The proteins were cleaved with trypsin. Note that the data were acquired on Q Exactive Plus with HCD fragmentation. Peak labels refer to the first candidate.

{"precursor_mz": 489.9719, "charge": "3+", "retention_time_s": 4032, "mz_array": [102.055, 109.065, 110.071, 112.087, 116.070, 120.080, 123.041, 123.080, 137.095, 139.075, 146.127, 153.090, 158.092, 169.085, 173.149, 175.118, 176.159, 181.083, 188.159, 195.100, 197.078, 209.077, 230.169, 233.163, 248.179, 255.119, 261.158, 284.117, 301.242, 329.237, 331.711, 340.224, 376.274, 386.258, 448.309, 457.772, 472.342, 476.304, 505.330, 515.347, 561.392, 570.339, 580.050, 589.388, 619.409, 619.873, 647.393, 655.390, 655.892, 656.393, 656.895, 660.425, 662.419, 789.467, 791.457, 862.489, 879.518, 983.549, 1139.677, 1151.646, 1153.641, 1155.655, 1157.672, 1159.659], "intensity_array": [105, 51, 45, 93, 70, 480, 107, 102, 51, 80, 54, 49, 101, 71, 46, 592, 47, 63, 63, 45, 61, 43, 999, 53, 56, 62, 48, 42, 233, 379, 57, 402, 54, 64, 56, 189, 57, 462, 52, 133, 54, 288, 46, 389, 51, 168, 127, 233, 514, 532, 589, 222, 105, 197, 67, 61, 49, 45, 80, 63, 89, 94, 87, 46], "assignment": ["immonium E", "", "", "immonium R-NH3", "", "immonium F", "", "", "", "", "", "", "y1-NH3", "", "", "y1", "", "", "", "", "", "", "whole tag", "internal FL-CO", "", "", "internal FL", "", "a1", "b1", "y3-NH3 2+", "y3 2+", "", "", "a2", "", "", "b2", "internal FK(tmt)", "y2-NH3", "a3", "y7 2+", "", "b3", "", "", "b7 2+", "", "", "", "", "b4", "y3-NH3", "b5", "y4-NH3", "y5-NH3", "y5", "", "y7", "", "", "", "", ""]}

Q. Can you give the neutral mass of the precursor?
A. Computed: 1466.894 Da. Method: (m/z − 1.00728) × 3.

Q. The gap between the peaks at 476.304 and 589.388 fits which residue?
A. Difference 113.084, in line with leucine or isoleucine (L/I) (residue mass 113.084).

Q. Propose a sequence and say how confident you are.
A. (tmt)-VFLAEFK(tmt)R
Certainty: 0.99

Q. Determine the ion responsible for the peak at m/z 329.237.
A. m/z 329.237 is labelled b1, which refers to the first residue (V), charge 1+.

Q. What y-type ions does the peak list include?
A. y1, y3, y5 and y7.

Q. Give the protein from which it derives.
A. Protein kinase C theta type (Prkcq, Q02111), residues 394 to 401.

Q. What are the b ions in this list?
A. b1, b2, b3, b4, b5 and b7.